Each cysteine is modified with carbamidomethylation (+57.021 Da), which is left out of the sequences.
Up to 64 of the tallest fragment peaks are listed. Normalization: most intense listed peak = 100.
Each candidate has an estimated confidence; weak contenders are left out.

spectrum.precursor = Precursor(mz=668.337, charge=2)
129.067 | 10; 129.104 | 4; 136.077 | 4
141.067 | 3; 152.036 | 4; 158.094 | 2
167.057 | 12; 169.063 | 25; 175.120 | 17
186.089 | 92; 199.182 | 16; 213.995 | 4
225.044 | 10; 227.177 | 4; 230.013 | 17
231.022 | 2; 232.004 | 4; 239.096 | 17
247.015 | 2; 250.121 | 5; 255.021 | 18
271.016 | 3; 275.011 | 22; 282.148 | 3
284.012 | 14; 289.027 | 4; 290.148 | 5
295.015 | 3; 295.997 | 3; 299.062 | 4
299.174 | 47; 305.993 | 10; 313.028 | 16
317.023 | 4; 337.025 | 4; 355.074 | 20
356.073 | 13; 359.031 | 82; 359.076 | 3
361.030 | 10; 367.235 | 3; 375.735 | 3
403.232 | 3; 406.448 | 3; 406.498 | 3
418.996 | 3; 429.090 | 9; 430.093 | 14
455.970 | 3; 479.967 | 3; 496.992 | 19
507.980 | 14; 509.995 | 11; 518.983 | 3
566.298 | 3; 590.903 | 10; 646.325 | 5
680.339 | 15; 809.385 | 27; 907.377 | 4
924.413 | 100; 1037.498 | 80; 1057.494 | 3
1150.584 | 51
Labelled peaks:
* 175.120 = y1
* 290.148 = y2
* 403.232 = y3
* 566.298 = y4
* 680.339 = y5
* 809.385 = y6
* 924.413 = y7
* 1037.498 = y8
* 1150.584 = y9
* 186.089 = b2
* 299.174 = b3
* 169.063 = b2-NH3
* 282.148 = b3-NH3
* 158.094 = a2
* 199.182 = internal LI-CO
* 227.177 = internal LI
* 136.077 = immonium Y
Interpretation: GQLIDENYLDR
Confidence in the match: 99%
Mods: none | Theoretical neutral mass: 1334.6466 Da | Explained intensity: 53% | Backbone bonds with an ion: 9 of 10 | Protein match: E3 UFM1-protein ligase 1 (UFL1, O94874) | Organism: Homo sapiens | Observed mass: 1334.659 Da | Order not fixed by the main ion series: G1-Q2

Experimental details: Derived from Homo sapiens. For these spectra the fragmentation method was HCD.